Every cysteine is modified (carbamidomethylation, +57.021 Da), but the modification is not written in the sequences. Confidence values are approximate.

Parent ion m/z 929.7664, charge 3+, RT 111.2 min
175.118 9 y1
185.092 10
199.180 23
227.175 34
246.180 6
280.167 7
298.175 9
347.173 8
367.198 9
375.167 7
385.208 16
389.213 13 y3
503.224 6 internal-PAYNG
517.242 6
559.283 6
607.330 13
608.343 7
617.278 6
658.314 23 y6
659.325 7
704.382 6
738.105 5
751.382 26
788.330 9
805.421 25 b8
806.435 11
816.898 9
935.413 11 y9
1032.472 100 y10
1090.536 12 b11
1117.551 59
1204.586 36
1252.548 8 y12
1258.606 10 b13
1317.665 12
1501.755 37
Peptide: TPPPPAMIPMGPAYNGYPGGYPGDVDR (0.90)
Modifications: none | Calculated monoisotopic mass: 2786.2833 Da | Precursor error: -2.1 ppm | Share of listed intensity explained: 36% | Bond coverage: 9 of 26 | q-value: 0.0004 | Protein's organism: Homo sapiens | Observed mass: 2786.277 Da | Order taken from the database: T1-I8, P9-G11, P12-A13, Y14-N15, G16-Y17, G19-Y21, P22-D24, V25-D26
Likely co-fragmented peptide: ILMPSLSPTMEEGNIVK (2+, m/z 929.98): b2 at 227.175, y2 at 246.180, y10 at 1117.551, y11 at 1204.586, y12 at 1317.665, y14 at 1501.755

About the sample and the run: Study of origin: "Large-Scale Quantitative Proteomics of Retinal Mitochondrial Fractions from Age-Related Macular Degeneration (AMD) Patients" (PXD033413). Biological source: Homo sapiens. The sample: material: retinal pigment epithelium, organelle-enriched fraction; clinical group: early AMD (Minnesota Grading System stage 2). The digest was prepared with trypsin. Mass spectrometer used: Orbitrap Fusion Lumos.